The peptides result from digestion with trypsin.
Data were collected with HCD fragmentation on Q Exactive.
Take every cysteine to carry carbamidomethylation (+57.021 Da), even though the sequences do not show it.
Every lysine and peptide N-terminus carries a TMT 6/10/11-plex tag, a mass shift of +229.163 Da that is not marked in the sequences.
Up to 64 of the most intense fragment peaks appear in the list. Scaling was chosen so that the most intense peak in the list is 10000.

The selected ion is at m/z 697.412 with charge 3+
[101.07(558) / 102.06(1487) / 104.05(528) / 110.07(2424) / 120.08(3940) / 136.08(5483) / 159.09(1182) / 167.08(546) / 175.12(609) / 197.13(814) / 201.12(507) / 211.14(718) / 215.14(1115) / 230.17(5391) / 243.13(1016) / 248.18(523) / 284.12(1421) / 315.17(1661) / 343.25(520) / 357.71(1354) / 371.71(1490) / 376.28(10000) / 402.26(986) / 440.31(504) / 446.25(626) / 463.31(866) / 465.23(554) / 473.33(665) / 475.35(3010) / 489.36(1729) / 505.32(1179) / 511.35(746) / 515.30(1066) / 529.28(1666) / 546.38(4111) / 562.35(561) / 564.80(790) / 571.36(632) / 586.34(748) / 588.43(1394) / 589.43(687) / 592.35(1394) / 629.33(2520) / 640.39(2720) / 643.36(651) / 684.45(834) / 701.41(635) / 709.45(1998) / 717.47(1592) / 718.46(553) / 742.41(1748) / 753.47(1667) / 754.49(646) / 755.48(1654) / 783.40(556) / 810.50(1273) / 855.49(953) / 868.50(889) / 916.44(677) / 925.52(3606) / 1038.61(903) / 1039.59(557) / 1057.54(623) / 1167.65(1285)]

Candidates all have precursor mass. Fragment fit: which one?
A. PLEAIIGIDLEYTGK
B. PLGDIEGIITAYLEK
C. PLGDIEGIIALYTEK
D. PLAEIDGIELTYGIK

D, which is PLAEIDGIELTYGIK.

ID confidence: almost certain
Peak annotations: {"E immonium": 102.06, "Y immonium": 136.08, "whole tag": 230.17, "y1": 376.28, "b2": 440.31, "y2": 489.36, "b3": 511.35, "y3": 546.38, "b4": 640.39, "y4": 709.45, "b5": 753.47, "y5": 810.50, "b6": 868.50, "b7": 925.52, "b8": 1038.61, "b9": 1167.65}